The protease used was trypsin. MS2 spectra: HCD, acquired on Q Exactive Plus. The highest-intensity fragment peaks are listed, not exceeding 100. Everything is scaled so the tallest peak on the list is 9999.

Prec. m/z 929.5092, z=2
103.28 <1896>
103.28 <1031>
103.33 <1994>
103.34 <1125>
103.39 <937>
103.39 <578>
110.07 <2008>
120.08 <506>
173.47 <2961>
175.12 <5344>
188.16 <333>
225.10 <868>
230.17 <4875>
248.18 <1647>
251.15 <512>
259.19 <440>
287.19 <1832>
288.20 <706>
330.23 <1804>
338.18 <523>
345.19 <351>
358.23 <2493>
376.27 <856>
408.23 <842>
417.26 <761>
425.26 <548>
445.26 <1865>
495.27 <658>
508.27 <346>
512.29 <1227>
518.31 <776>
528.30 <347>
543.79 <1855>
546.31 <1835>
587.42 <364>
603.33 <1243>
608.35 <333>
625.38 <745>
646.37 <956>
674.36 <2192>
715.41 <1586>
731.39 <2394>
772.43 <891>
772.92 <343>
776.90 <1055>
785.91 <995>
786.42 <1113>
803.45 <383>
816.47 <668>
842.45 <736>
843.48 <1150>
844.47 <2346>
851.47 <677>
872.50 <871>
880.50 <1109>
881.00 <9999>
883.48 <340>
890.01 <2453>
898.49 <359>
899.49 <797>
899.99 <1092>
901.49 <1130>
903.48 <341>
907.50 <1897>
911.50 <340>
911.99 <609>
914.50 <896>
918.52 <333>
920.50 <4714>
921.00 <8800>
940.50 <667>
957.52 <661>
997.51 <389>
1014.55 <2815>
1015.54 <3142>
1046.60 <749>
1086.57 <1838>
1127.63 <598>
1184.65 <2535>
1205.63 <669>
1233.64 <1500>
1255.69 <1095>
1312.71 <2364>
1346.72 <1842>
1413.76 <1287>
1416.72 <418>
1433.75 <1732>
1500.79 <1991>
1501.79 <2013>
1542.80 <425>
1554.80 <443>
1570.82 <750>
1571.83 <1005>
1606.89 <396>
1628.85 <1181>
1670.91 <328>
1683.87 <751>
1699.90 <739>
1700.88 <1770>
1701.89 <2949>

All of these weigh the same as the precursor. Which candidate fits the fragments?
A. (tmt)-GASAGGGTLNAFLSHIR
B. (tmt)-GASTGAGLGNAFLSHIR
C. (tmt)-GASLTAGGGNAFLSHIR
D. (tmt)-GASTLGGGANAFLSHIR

It is B, (tmt)-GASTGAGLGNAFLSHIR. Per candidate, the matched b and y ions number 25 for A, 33 for B, 27 for C and 27 for D.

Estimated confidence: confident
Marked peaks:
* 175.12 = y1
* 288.20 = y2
* 425.26 = y3
* 512.29 = y4
* 625.38 = y5
* 843.48 = y7
* 957.52 = y8
* 1014.55 = y9
* 1127.63 = y10
* 1184.65 = y11
* 1255.69 = y12
* 1312.71 = y13
* 1413.76 = y14
* 1500.79 = y15
* 1571.83 = y16
* 786.42 = y16^2+
* 287.19 = b1
* 358.23 = b2
* 445.26 = b3
* 546.31 = b4
* 603.33 = b5
* 674.36 = b6
* 731.39 = b7
* 844.47 = b8
* 901.49 = b9
* 1015.54 = b10
* 1086.57 = b11
* 1233.64 = b12
* 1346.72 = b13
* 1433.75 = b14
* 1570.82 = b15
* 785.91 = b15^2+
* 842.45 = b16^2+
* 408.23 = y3-NH3
* 495.27 = y4-NH3
* 608.35 = y5-NH3
* 940.50 = y8-NH3
* 1554.80 = y16-NH3
* 528.30 = b4-H2O
* 883.48 = b9-H2O
* 1416.72 = b14-NH3
* 776.90 = b15-H2O^2+
* 259.19 = a1
* 330.23 = a2
* 417.26 = a3
* 518.31 = a4
* 646.37 = a6
* 816.47 = a8
* 920.50 = p-H2O^2+
* 921.00 = p-NH3^2+
* 225.10 = int. SH
* 251.15 = int. HI
* 338.18 = int. LSH
* 110.07 = imm H
* 120.08 = imm F
* 230.17 = intact tag
* 1501.79 = y15 M+1